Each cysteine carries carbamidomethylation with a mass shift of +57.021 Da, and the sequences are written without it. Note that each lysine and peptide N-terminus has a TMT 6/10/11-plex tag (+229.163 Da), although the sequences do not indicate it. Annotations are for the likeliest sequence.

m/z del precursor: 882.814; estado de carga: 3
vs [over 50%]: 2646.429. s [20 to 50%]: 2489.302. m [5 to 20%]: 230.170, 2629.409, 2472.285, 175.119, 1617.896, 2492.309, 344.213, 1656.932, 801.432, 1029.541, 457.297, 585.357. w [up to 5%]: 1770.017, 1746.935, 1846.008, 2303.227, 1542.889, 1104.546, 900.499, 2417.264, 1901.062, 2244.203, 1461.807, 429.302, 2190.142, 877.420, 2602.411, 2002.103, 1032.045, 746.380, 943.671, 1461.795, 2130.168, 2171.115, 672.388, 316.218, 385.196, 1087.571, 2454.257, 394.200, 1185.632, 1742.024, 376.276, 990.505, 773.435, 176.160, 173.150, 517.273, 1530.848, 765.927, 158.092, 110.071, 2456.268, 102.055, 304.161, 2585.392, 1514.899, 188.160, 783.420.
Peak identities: y1 (175.119); y2 (304.161); y4 (517.273); y6 (746.380); y7 (877.420); y8 (990.505); y9 (1104.546); y10 (1461.807); y12 (1617.896); y13 (1746.935); y14 (1846.008); y17 (2190.142); y18 (2303.227); b1 (344.213); b2 (457.297); b3 (585.357); b4 (672.388); b5 (801.432); b6 (900.499); b7 (1029.541); b9 (1185.632); b10 (1542.889); b11 (1656.932); b12 (1770.017); b13 (1901.062); b14 (2002.103); b15 (2130.168); b16 (2244.203); y1-NH3 (158.092); b5-H2O (783.420); a1 (316.218); a2 (429.302); a5 (773.435); a10 (1514.899); a12 (1742.024); parent (2646.429); imm E (102.055); whole tag (230.170)
Match: NLQSEVEGVKNIMTQNVER
How sure: 99%
Mods: only the fixed ones; Intensity explained: 72%; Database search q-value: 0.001; Protein match: Vesicle-associated membrane protein 8 (VAMP8, Q9BV40); Order not fixed by the main ion series: G8-V9

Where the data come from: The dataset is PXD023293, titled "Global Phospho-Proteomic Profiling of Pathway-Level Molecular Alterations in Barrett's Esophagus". Source organism: Homo sapiens. Experimental condition: material: esophageal biopsy; multiplexed: Barrett's esophagus, paired adjacent normal and non-Barrett's control biopsies. Digestion was done with trypsin. These spectra were measured on Q Exactive HF-X. Processing: isotope clusters collapsed and converted to charge 1; other peaks left as measured.